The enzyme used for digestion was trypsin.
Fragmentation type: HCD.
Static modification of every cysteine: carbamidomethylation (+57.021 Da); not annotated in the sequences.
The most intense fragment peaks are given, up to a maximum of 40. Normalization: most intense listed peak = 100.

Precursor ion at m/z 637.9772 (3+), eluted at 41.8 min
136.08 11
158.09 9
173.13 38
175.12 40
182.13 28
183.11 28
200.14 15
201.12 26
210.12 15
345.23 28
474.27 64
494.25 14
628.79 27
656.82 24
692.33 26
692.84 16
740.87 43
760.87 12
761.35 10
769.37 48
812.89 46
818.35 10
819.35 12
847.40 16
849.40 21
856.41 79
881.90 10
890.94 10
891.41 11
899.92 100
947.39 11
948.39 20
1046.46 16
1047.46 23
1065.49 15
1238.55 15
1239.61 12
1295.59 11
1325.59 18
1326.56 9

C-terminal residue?
That is arginine (R).

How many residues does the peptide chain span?
A total of 18 residues.

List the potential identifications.
ISSSGPAGSYRPYDEGLR (confidence 0.99)

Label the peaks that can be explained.
imm(Y) 136.08, y_1-NH3 158.09, a_2 173.13, y_1 175.12, b_2-H2O 183.11, b_2 201.12, y_3 345.23, y_4 474.27, y_8-H2O++ 494.25, y_11++ 656.82, y_12++ 692.33, y_13++ 740.87, y_14-NH3++ 760.87, y_14++ 769.37, y_15++ 812.89, y_16-H2O++ 847.40, y_7 849.40, y_16++ 856.41, y_17-NH3++ 891.41, y_17++ 899.92, y_11-NH3 1295.59

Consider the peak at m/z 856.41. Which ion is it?
m/z 856.41, ion y_16++, the last 16 residues (SSGPAGSYRPYDEGLR), charge 2+.

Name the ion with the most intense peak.
m/z 899.92: y_17++, the last 17 residues (SSSGPAGSYRPYDEGLR), charge 2+.

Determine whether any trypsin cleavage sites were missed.
None.

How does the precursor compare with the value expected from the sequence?
The expected m/z is 637.9780, making the error -1.3 ppm.